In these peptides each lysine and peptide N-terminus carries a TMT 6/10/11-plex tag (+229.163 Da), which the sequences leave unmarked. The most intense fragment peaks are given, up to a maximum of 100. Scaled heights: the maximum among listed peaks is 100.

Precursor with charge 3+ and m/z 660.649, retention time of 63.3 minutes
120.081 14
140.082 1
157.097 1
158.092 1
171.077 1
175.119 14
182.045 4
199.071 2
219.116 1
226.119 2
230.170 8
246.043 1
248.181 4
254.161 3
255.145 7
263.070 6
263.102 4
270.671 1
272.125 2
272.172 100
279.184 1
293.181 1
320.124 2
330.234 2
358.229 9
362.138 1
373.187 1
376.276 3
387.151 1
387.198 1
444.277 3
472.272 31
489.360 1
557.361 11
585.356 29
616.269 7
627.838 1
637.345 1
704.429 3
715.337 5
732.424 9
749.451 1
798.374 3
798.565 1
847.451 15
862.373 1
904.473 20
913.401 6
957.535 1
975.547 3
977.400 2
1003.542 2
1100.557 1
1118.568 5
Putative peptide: QNLFDGVDM(ox)VNDDPR, probability 0.99
Modified residues: oxidation on M9; Formula: C80[13C]4H131N22[15N]O30S; Matched intensity: 91%; Cleavages seen: 13 of 14; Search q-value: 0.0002; Measured neutral mass: 1978.925 Da; Residues whose order the peaks leave open: N11-D12
Annotation:
272.172  y2
472.272  b2
585.356  b3
904.473  b6
847.451  b5
120.081  Imm-F
175.119  y1
557.361  a3
732.424  b4
358.229  b1
230.170  whole tag
616.269  y5
255.145  y2-NH3
913.401  y8-CH4SO
263.070  DM(ox) internal
715.337  y6
1118.568  b8
263.102  FD internal
798.374  y7-CH4SO
444.277  a2
975.547  a7
704.429  a4
254.161  y2-H2O
1003.542  b7
330.234  a1
272.125  DGV internal
977.400  y8
320.124  FDG internal
387.151  DGVD internal
158.092  y1-NH3
1100.557  b8-H2O
387.198  y3
157.097  GV internal
362.138  VDM(ox) internal
862.373  y7

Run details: This sample is of Drosophila melanogaster origin. The sample: run type: fraction series; strain: w1118; material: thorax (skeletal muscle), male; mixed conditions: age 1 week and 8 weeks; fraction: 12. For digestion, trypsin was used. Peptides were fragmented with HCD and the spectra were recorded on Orbitrap Fusion.